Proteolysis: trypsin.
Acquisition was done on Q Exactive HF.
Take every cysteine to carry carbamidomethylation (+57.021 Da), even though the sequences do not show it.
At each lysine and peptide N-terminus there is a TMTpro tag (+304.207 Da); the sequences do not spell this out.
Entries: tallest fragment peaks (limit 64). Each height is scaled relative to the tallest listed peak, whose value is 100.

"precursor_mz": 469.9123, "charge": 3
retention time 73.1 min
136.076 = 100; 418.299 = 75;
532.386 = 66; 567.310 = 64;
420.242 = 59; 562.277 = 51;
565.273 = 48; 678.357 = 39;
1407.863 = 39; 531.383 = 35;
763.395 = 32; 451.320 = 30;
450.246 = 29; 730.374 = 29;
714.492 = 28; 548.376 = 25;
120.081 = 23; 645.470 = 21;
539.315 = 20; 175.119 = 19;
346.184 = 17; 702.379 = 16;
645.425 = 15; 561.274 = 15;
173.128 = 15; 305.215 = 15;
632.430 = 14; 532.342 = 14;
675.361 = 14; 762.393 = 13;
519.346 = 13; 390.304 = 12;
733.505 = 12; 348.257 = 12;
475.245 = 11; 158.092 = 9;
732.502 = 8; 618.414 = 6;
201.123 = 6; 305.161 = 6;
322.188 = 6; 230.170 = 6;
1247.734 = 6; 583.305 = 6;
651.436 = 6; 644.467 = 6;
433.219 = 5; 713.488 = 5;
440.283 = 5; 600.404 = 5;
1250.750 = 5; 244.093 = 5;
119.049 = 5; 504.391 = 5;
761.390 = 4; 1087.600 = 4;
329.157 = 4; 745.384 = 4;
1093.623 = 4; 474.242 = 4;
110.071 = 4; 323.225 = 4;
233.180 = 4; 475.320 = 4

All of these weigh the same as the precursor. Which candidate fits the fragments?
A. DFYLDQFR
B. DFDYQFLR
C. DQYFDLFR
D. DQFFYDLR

Chosen: A (DFYLDQFR). b and y ions matched: 8 for A, 3 for B, 3 for C and 2 for D.

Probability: 0.99
Labelled peaks: 175.119 is y1, 322.188 is y2, 450.246 is y3, 565.273 is y4, 678.357 is y5, 420.242 is b1, 567.310 is b2, 730.374 is b3, 158.092 is y1-NH3, 305.161 is y2-NH3, 433.219 is y3-NH3, 539.315 is a2, 702.379 is a3, 120.081 is F immonium, 136.076 is Y immonium, 305.215 is tag ion
Likely also present: LLISLSQGNR, charge 3, m/z 468.95; its peaks: 346.184 is y3, 474.242 is y4, 531.383 is b2, 561.274 is y5, 644.467 is b3, 761.390 is y7